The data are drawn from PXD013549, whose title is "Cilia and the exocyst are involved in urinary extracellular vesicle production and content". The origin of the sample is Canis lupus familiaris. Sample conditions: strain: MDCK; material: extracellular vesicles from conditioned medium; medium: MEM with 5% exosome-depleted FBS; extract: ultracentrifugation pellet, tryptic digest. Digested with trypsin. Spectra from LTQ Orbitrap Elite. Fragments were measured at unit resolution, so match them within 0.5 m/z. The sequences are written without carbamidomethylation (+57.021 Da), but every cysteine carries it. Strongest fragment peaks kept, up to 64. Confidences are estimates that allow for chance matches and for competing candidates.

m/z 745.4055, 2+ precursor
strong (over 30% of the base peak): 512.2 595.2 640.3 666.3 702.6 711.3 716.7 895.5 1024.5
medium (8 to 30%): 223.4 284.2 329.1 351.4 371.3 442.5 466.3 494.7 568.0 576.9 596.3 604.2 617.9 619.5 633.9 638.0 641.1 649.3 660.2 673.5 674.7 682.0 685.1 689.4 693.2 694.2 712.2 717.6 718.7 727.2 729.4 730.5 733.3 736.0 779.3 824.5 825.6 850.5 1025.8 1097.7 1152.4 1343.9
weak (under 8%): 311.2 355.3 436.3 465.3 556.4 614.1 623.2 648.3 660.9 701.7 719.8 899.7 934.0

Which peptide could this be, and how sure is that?
[Gln->pyro-Glu]-QLLQEALAQDLHK [99%]

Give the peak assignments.
284.2 y2
512.2 y4
640.3 y5
711.3 y6
824.5 y7
895.5 y8
1024.5 y9
1152.4 y10
576.9 y10 2+
466.3 b4
595.2 b5
666.3 b6
779.3 b7
850.5 b8
623.2 y5-NH3
648.3 b6-H2O
649.3 b6-NH3
596.3 b5 M+1
712.2 y6 M+1
825.6 y7 M+1

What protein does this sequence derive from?
aldehyde dehydrogenase [NAD(P)(+)] (ALDH3B1, A0A8I3N6Z5), residues 170 to 182; it is shared, with other genes numbering 4.